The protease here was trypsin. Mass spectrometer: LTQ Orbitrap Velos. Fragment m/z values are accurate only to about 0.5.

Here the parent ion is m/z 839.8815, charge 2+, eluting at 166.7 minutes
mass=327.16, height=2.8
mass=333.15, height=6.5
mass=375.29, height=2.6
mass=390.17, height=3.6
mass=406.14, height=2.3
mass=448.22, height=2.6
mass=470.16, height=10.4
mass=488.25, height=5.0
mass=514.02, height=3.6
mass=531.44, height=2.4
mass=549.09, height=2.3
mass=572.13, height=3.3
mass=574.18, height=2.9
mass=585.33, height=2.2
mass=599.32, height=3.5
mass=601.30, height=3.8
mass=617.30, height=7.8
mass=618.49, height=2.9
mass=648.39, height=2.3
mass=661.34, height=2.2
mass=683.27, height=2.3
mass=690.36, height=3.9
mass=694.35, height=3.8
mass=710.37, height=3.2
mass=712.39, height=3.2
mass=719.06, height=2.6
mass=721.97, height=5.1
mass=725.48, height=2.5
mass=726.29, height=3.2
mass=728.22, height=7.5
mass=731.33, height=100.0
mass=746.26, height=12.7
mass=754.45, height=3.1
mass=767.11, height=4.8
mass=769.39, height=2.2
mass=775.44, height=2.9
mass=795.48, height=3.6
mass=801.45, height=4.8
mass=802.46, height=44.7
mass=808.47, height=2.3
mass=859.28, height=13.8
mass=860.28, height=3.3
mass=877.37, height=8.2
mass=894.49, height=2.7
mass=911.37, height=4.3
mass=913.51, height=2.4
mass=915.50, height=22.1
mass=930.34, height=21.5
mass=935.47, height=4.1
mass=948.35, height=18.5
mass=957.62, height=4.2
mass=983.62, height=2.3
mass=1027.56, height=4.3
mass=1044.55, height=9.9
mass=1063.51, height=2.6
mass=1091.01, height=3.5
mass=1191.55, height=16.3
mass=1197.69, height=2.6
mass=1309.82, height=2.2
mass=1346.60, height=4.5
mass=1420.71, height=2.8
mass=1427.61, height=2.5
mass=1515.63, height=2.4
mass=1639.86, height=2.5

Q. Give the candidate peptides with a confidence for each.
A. EEGGDFELAPWDWK
Probability: 0.99

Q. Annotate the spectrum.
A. 731.33 y5, 802.46 y6, 915.50 y7, 930.34 b9-H2O, 948.35 b9, 1191.55 y9, 859.28 b8-H2O, 746.26 b7-H2O, 470.16 b5-H2O, 1044.55 y8, 877.37 b8, 333.15 y2, 488.25 b5, 860.28 b8-H2O isotope, 775.44 y13^2, 1420.71 y12, 448.22 y3

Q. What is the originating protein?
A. oligopeptidase A (CGC21_18525, A0A504Y8T0), residues 321 to 334 (not unique: other genes encoding it, 7).

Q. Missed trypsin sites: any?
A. None.

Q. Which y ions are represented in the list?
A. y2, y3, y5, y6, y7, y8, y9, y12 and y13.

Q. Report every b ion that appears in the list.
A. b5, b8 and b9.